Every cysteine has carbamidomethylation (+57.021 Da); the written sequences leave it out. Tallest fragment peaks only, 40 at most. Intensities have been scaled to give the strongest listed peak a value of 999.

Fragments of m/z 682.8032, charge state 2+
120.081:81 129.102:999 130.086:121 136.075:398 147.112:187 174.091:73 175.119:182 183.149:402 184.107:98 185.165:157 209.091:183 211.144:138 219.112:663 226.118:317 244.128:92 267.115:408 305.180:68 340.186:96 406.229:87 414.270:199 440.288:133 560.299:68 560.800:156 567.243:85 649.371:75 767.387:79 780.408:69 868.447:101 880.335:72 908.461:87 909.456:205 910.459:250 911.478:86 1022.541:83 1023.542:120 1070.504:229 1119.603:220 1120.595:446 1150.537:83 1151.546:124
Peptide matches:
1. YMSN[+0.9840]TYEQLSK, probability 80%
Identified fragments:
| m/z | ion |
|---|---|
| 129.102 | y1-H2O |
| 130.086 | y1-NH3 |
| 136.075 | imm Y |
| 147.112 | y1 |
| 267.115 | a2 |
| 767.387 | y6 |
| 868.447 | y7 |
| 1070.504 | y9 |

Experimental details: Species of origin: Mus musculus. Sample conditions: material: male germ cells; time: round spermatids; fraction: fraction 1. enzyme=trypsin. For these measurements the instrument was Q Exactive HF and fragmentation was done by HCD.